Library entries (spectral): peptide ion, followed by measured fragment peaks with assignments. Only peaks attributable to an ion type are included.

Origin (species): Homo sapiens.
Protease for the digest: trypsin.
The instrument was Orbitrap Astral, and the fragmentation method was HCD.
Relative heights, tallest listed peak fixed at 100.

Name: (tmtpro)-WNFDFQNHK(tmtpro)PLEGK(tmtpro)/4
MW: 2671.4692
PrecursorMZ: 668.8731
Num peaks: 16
110.071 45 imm(H)
120.080 74 imm(F)
305.213 52 tag ion
491.293 11 b1
508.342 31 y2
605.331 18 b2
609.328 46 b9+++
637.383 37 y3
765.959 13 y8++
847.520 100 y5
867.430 50 b4
1014.500 18 b5
1091.604 18 y13++
1142.572 13 b6
1228.600 16 a7
1256.598 13 b7
Chance of being right: 99%